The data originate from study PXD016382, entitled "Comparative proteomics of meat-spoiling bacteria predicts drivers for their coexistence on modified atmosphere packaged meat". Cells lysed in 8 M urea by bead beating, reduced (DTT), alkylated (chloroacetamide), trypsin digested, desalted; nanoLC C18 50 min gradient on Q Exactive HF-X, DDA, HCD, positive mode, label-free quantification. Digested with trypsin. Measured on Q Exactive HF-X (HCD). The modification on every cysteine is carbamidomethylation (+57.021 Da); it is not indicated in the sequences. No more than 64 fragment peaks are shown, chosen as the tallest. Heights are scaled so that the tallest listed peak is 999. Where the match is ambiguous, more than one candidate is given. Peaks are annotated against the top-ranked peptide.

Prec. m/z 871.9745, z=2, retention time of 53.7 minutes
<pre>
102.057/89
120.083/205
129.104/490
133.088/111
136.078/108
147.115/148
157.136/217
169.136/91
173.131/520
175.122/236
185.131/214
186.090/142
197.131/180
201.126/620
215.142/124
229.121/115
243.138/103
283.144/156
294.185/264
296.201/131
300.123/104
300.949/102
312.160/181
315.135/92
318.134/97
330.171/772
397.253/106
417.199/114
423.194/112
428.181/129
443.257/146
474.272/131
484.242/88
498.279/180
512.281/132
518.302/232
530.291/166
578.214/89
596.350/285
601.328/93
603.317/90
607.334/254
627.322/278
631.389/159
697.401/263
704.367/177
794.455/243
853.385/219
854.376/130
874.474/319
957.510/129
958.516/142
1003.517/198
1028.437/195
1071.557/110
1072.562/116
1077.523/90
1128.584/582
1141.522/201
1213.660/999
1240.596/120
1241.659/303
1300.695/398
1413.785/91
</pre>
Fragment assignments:
* 147.115 = y1 +K
* 474.272 = y4 +AQQ
* 603.317 = y5 +E
* 704.367 = y6 +T
* 874.474 = y8 +GL
* 1003.517 = y9 +E
* 1213.660 = y11 +PL
* 607.334 = y11²⁺
* 1300.695 = y12 +S
* 1413.785 = y13 +L
* 201.126 = b2 +TV
* 330.171 = b3 +E
* 443.257 = b4 +L
* 530.291 = b5 +S
* 129.104 = y1-H2O
* 312.160 = b3-H2O
* 512.281 = b5-H2O
* 173.131 = a2
* 102.057 = immonium E
Possible peptides:
#1 TVELSPLEGLTEAQQK (0.99)
Modifications: none; Formula: C75H127N19O28; Matched intensity: 44%; Bonds covered: 10 of 15; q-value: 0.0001; Order taken from the database: T1-V2, P6-L7, G9-L10, A13-Q15
Probably co-isolated: DGKPVVTPSQDM[Oxidation]VLGNYYLTLER [z=3] - y1 175.122, y4 518.302, b6 596.350, y5 631.389, b7 697.401, b8 794.455, y8 1071.557, y9 1128.584